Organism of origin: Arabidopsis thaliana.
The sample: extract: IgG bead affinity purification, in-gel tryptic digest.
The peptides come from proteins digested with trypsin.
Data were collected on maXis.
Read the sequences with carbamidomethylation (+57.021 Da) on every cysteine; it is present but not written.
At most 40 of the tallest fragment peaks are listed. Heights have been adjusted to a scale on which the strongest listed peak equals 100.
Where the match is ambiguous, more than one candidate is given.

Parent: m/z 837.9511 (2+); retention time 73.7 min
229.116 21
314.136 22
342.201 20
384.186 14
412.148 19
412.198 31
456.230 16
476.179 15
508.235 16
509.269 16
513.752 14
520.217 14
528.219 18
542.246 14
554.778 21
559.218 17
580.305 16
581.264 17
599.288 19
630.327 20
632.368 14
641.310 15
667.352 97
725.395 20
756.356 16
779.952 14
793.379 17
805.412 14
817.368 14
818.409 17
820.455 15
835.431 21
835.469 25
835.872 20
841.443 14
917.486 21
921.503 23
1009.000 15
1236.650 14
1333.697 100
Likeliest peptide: DLLPSEVVEIAFQSK - 0.90
Precursor mass error: +0.0 ppm | Share of listed intensity explained: 41% | Order taken from the database: D1-L2, S5-V7, V8-I10, F12-K15
Peak identities:
229.116 21 b2
314.136 22 int(PSE)
342.201 20 b3
384.186 14 ?
412.148 19 ?
412.198 31 ?
456.230 16 ?
476.179 15 ?
508.235 16 ?
509.269 16 y4
513.752 14 ?
520.217 14 ?
528.219 18 ?
542.246 14 ?
554.778 21 ?
559.218 17 ?
580.305 16 y5
581.264 17 ?
599.288 19 ?
630.327 20 ?
632.368 14 ?
641.310 15 int(PSEVVE)
667.352 97 y12++
725.395 20 ?
756.356 16 ?
779.952 14 ?
793.379 17 ?
805.412 14 y7-NH3
817.368 14 ?
818.409 17 ?
820.455 15 ?
835.431 21 ?
835.469 25 ?
835.872 20 ?
841.443 14 ?
917.486 21 ?
921.503 23 y8
1009.000 15 ?
1236.650 14 y11
1333.697 100 y12